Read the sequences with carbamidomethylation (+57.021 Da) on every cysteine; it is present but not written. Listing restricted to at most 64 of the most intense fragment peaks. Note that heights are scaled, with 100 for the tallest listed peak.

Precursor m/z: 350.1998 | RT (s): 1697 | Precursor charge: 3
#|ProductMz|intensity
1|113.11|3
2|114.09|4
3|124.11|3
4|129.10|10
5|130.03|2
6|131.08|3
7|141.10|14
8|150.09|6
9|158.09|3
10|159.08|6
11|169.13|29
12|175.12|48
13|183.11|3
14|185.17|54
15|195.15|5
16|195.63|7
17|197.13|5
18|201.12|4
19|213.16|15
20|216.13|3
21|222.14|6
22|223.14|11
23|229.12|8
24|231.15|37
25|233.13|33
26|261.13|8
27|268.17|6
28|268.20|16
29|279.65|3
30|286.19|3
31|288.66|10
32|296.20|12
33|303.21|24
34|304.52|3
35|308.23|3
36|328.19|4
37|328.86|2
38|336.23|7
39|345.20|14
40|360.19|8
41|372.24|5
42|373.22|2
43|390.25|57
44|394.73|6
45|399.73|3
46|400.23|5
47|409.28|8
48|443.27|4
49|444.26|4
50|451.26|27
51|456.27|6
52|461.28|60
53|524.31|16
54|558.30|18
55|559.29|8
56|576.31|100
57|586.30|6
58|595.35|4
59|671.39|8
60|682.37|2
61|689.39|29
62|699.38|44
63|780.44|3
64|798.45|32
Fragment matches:
mz,ion
131.08,internal AS-CO
158.09,y1-NH3
159.08,internal AS
175.12,y1
185.17,internal LV-CO
195.63,y3++
197.13,b2-CH4SO
201.12,internal ID-CO
213.16,internal LV
216.13,internal SK
222.14,y4-H2O++
229.12,internal ID
231.15,y4++
233.13,a2
261.13,b2
279.65,y5-H2O++
286.19,y2-NH3
288.66,y5++
296.20,b3-CH4SO
303.21,y2
328.19,internal VID
345.20,y6++
360.19,b3
372.24,y3-H2O
373.22,y3-NH3
390.25,y3
394.73,y7++
409.28,b4-CH4SO
443.27,y4-H2O
444.26,y4-NH3
461.28,y4
524.31,b5-CH4SO
558.30,y5-H2O
576.31,y5
595.35,b6-CH4SO
671.39,y6-H2O
689.39,y6
Assignment: M(+15.99)LVIDASKR, probability 99%
Mods: oxidation on M1
Molecular formula: C44H81N13O14S
Calculated monoisotopic mass: 1047.5747 Da
Protein: Mitogen-activated protein kinase 8 (MAPK8, P45983)
Position in protein: 301-309
Order not fixed by the main ion series: M1-L2

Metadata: Derived from Homo sapiens. Proteins were proteolysed with trypsin. Acquired with HCD fragmentation.